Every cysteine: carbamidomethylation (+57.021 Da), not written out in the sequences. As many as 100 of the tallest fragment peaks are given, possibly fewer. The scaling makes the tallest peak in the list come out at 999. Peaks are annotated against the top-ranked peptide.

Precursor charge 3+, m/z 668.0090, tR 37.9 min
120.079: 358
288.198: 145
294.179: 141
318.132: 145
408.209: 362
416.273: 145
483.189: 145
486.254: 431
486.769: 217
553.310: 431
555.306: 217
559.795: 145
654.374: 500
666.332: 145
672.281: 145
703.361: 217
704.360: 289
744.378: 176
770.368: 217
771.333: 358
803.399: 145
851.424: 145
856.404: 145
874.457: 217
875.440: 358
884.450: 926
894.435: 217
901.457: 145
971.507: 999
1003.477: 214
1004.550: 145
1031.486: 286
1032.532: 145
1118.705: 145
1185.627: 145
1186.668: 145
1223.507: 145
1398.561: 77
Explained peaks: 416.273 y3; 553.310 y4; 654.374 y5; 874.457 y7; 971.507 y8; 486.254 y8(2+); 559.795 y9(2+); 901.457 y15(2+); 672.281 b6; 771.333 b7; 884.450 b8; 1031.486 b9; 1185.627 b11; 666.332 b12-NH3(2+); 120.079 F immonium
Sequence: AEAERDVLFPGYTHLQR
Match confidence: 0.99
Modified residues: none; Elemental formula: C89H136N26O27; Precursor error: -0.8 ppm; Intensity explained: 56%; Order not fixed by the main ion series: A1-E2, A3-D6, L15-R17

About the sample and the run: Protein cleavage by trypsin.